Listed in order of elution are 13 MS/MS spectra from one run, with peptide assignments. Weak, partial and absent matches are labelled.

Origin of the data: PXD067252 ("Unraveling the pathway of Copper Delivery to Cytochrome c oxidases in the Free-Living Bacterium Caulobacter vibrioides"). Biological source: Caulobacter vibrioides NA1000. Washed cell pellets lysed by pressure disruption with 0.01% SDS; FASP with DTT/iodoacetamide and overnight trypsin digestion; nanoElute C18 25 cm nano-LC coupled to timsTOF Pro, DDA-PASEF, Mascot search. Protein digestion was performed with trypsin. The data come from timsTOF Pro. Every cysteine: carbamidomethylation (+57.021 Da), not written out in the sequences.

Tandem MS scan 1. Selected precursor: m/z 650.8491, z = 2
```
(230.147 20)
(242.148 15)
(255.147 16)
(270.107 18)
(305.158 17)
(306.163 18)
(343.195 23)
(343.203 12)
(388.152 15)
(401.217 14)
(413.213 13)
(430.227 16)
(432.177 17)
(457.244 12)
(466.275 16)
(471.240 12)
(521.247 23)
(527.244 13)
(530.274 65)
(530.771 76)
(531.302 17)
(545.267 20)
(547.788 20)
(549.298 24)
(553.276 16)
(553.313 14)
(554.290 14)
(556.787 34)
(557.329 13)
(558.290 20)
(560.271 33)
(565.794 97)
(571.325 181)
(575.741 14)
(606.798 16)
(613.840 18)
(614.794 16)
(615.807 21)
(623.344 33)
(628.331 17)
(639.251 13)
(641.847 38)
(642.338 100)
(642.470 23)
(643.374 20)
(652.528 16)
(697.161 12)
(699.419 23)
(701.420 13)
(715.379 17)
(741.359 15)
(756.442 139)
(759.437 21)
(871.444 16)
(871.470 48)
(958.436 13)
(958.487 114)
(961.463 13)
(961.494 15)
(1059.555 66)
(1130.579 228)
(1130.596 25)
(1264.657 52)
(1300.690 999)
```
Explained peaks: -
Plausible peptides: no confident match

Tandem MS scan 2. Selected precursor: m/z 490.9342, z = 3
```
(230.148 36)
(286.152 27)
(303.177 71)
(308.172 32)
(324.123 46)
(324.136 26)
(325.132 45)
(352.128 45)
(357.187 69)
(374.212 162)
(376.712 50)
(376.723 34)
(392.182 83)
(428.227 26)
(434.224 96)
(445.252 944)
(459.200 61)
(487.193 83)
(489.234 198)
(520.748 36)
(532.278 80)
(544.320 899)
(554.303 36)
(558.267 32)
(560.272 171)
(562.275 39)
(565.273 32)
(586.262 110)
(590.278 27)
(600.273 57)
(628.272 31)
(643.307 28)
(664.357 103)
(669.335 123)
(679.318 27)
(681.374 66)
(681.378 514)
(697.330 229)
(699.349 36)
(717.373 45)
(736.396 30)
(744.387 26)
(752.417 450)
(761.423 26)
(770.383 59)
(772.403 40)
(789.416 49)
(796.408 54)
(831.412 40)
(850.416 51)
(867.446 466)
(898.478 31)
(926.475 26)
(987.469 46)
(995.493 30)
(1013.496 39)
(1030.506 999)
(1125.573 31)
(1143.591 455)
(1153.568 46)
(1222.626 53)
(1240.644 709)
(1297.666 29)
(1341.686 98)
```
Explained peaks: -
Plausible peptides: unassigned
Part of the spectrum fits: KTPLYDAHVAAGAR (3+, m/z 490.60): b2 230.148, y3 303.177, y4 374.212, y5 445.252, y6 544.320, y7 681.378, y8 752.417, b7 789.416, y9 867.446, b8 926.475, y10 1030.506, y11 1143.591, y12 1240.644, y13 1341.686

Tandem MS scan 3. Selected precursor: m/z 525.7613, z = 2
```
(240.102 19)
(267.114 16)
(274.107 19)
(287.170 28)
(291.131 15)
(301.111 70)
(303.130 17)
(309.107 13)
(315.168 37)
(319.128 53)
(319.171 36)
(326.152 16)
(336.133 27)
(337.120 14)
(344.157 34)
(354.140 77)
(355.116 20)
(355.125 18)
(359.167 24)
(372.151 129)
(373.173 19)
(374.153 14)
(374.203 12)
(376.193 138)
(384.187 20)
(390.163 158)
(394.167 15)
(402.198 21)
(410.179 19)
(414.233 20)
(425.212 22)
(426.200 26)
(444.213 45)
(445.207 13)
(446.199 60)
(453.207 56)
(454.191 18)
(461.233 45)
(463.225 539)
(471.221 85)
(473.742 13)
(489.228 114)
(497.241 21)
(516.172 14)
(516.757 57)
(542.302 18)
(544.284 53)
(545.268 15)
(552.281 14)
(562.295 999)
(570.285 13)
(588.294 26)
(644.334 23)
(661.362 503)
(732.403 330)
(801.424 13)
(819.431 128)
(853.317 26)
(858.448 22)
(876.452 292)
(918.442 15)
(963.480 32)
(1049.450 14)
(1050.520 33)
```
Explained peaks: -
Plausible peptides: unassigned

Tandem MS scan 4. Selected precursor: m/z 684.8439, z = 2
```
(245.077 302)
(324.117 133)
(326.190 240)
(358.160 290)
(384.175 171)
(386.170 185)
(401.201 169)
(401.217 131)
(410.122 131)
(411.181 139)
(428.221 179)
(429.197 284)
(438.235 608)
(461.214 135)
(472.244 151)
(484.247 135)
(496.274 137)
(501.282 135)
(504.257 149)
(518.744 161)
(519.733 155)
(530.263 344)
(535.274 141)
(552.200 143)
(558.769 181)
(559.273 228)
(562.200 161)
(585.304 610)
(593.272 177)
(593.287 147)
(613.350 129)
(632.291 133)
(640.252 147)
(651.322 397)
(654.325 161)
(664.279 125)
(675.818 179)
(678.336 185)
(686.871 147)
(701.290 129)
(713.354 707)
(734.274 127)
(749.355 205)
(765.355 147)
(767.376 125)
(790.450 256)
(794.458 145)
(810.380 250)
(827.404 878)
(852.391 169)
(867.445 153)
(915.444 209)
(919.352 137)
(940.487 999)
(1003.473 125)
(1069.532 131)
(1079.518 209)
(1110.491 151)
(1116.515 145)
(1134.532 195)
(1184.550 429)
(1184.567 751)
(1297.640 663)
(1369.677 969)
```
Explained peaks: -
Plausible peptides: none found
Part of the spectrum fits: ALNEINQFYQK (2+, m/z 684.35): y3 438.235, y4 585.304, y6 827.404, y7 940.487, y8 1069.532

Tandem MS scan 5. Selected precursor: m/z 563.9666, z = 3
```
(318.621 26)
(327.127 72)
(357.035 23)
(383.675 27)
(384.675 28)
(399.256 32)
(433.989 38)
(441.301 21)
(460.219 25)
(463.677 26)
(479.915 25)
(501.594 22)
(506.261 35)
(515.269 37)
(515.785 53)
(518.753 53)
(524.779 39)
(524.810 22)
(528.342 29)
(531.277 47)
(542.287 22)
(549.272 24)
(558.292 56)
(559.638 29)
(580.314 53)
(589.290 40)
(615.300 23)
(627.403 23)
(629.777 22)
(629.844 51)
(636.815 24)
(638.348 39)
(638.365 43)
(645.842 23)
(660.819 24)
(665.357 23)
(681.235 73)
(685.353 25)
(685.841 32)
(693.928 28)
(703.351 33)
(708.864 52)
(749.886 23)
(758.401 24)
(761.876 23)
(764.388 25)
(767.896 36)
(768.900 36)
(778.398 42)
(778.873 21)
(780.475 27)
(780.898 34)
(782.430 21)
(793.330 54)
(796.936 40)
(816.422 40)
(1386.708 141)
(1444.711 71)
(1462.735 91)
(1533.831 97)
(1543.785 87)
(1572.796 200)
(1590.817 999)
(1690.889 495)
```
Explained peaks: -
Plausible peptides: unidentified

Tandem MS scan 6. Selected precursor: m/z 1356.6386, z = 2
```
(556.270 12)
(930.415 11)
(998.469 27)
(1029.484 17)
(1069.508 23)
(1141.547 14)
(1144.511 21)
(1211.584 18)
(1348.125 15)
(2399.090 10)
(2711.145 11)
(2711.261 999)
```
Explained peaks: -
Plausible peptides: no reliable match
Part of the spectrum fits: VDVNQGTTDVDSPTAAAAGGTMNYVTR (2+, m/z 1356.13): b5 556.270, b9 930.415, y9 998.469, b10 1029.484, y10 1069.508, b11 1144.511, y12 1211.584

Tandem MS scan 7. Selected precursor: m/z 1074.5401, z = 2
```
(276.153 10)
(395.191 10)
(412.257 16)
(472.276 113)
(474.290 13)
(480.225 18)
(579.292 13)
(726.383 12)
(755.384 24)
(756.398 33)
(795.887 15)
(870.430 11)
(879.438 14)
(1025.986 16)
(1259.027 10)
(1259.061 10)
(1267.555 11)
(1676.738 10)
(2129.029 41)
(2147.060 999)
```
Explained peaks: -
Plausible peptides: not identified

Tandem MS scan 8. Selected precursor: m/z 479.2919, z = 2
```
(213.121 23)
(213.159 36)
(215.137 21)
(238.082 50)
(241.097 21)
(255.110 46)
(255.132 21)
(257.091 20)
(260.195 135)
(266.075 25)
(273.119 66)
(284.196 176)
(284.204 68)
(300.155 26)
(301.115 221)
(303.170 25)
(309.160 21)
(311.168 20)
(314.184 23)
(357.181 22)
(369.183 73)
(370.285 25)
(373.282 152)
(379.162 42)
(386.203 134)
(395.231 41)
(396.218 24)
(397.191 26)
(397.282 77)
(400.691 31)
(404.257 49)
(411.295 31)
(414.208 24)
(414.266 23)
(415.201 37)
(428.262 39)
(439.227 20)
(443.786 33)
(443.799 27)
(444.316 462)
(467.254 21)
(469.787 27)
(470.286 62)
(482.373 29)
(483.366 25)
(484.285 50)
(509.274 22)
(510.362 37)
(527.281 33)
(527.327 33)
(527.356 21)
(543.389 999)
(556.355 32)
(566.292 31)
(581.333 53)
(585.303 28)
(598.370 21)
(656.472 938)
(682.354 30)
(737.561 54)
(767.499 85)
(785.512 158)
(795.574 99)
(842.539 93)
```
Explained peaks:
m/z 260.195: y2 +LK
m/z 373.282: y3 +L
m/z 444.316: y4 +A
m/z 543.389: y5 +V
m/z 656.472: y6 +I
m/z 785.512: y7 +E
m/z 842.539: y8 +G
m/z 301.115: b4
m/z 767.499: y7-H2O
m/z 566.292: b7-H2O
m/z 273.119: a4
m/z 469.787: p-H2O^2
m/z 470.286: p-NH3^2
m/z 213.159: IV internal
m/z 284.196: IVA internal
m/z 300.155: GEI internal
m/z 397.282: IVAL internal
Plausible peptides:
- GGGEIVALLK isolated at M+1 (good)
PTMs: none

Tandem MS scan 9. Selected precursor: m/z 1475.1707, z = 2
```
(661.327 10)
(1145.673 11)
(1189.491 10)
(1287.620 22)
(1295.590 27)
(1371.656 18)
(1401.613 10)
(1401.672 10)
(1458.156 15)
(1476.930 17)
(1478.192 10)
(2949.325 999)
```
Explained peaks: -
Plausible peptides: none found

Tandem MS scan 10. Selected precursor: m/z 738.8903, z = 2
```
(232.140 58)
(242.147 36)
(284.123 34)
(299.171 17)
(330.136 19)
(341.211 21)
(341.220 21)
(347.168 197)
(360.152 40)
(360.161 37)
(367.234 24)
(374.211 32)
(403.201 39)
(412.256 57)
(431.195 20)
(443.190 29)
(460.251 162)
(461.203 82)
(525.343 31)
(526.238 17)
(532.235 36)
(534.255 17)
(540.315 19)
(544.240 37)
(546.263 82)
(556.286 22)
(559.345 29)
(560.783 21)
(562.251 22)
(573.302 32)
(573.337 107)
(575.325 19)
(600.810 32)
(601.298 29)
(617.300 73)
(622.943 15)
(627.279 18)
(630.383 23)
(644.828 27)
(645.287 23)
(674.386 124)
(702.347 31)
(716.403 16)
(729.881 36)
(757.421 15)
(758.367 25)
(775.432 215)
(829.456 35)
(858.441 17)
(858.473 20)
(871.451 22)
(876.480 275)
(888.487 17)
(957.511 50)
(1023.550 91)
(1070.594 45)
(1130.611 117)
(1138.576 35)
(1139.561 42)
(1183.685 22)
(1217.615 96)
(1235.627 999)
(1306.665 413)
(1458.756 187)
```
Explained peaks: -
Plausible peptides: not identified

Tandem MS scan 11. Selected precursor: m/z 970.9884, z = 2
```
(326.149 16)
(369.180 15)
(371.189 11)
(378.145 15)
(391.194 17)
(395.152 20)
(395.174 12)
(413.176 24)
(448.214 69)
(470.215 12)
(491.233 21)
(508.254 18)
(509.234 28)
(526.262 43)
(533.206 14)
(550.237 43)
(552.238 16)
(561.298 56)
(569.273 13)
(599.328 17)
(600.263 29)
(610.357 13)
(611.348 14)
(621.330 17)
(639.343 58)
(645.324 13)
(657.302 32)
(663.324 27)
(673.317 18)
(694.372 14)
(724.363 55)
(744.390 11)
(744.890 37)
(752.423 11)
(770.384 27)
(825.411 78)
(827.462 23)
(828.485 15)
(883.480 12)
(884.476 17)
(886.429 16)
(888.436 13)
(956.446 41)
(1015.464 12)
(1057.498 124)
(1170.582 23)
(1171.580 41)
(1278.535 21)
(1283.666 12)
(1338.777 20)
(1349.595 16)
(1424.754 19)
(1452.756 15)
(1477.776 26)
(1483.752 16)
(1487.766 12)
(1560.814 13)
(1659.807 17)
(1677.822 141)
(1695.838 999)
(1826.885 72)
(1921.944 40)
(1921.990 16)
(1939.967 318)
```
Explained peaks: -
Plausible peptides: unidentified

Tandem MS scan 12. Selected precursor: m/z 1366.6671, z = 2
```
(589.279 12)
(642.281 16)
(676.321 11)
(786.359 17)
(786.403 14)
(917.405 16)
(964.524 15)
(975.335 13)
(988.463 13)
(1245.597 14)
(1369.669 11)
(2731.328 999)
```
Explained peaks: -
Plausible peptides: not identified

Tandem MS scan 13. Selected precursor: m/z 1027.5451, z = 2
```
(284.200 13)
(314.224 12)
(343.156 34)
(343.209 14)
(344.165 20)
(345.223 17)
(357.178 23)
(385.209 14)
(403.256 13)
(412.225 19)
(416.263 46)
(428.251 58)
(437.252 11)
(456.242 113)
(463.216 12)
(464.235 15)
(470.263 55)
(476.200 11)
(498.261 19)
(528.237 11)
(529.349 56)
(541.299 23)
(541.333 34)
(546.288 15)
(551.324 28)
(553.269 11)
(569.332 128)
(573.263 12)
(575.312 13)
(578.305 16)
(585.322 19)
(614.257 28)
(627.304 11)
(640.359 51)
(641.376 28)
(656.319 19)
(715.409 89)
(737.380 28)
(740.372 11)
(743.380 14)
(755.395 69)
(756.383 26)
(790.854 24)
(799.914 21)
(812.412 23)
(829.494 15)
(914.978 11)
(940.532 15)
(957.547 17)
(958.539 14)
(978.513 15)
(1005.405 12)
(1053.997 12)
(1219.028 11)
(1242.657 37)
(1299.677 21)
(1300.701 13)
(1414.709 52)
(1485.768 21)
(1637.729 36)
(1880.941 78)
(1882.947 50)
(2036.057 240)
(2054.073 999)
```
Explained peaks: -
Plausible peptides: no confident match